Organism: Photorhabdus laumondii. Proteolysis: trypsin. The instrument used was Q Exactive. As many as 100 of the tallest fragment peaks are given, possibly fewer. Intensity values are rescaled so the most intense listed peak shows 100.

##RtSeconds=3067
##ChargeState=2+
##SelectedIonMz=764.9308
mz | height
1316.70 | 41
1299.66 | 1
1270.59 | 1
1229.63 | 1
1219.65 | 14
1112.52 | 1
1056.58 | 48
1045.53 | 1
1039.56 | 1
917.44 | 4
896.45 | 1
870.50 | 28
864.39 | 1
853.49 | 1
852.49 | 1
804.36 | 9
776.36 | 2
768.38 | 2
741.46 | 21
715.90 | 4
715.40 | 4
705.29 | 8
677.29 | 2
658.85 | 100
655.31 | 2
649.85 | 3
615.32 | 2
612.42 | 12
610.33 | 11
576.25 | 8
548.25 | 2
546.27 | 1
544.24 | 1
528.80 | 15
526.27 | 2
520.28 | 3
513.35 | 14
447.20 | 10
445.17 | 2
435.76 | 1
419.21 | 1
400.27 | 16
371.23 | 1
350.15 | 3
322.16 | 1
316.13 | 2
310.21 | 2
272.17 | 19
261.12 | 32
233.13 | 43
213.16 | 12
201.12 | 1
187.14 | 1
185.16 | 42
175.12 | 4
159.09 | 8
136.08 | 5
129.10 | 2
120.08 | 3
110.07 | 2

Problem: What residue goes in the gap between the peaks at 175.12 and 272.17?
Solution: Between the peaks lies a gap of 97.05, matching proline (P), for which the residue mass is 97.05.

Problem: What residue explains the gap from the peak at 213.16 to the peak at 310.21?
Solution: A difference of 97.05 is observed; it matches proline (P), residue mass 97.05.

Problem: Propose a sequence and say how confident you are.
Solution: VIPYWEEVIKPR, probability 0.99

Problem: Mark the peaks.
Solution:
175.12 y1
272.17 y2
400.27 y3
513.35 y4
612.42 y5
741.46 y6
371.23 y6++
870.50 y7
435.76 y7++
1056.58 y8
528.80 y8++
1219.65 y9
610.33 y9++
1316.70 y10
658.85 y10++
715.40 y11++
213.16 b2
310.21 b3
917.44 b7
852.49 y7-H2O
853.49 y7-NH3
1039.56 y8-NH3
520.28 y8-NH3++
649.85 y10-H2O++
185.16 a2
233.13 int PY-CO
261.12 int PY
316.13 int WE
322.16 int YW-CO
350.15 int YW
445.17 int WEE
447.20 int PYW
544.24 int WEEV
576.25 int PYWE
705.29 int PYWEE
804.36 int PYWEEV
136.08 Y immonium
159.09 W immonium
715.90 y11++ iso1

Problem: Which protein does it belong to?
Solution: 2,3-bisphosphoglycerate-dependent phosphoglycerate mutase (gpmA, Q7N6S0), residues 161 to 172.

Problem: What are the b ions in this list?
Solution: b2, b3 and b7.

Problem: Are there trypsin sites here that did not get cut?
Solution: Count: 0.